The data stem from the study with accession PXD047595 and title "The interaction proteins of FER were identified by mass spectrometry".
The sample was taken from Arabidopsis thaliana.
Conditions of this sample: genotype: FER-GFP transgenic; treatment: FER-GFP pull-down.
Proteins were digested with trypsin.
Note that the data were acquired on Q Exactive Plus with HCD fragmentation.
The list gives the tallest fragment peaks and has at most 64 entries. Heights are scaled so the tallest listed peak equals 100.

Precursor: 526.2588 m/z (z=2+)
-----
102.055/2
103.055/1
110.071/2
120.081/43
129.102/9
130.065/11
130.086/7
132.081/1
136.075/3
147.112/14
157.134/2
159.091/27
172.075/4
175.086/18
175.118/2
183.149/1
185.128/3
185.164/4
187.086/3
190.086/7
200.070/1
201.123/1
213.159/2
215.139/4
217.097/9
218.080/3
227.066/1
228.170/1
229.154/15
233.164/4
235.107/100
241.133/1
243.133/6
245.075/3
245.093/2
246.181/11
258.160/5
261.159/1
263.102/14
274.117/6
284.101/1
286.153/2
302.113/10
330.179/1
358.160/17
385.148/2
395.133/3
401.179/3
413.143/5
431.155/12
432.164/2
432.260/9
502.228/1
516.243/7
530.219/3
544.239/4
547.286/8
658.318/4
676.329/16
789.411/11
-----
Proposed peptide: DFIEDWVK
ID confidence: 0.99
Could also be: -
PTMs: none
Theoretical neutral mass: 1050.5022 Da
Error: +0.8 ppm
Bond coverage: 6 of 7
Cleavage: one end was not made by the enzyme
Residues whose order the peaks leave open: D1-F2
Fragment assignments: 102.055 imm(E) | 120.081 imm(F) | 129.102 y1-H2O | 130.086 y1-NH3 | 147.112 y1 | 159.091 imm(W) | 215.139 int IE-CO | 227.066 int ED-H2O | 228.170 y2-H2O | 229.154 y2-NH3 | 233.164 int FI-CO | 235.107 a2 | 243.133 int IE | 245.075 int ED | 245.093 b2-H2O | 246.181 y2 | 258.160 int WV-CO | 261.159 int FI | 263.102 b2 | 274.117 int DW-CO | 286.153 int WV | 302.113 int DW | 358.160 int IED | 401.179 int DWV | 413.143 int EDW-H2O | 431.155 int EDW | 432.260 y3 | 544.239 int IEDW | 547.286 y4 | 658.318 y5-H2O | 676.329 y5 | 789.411 y6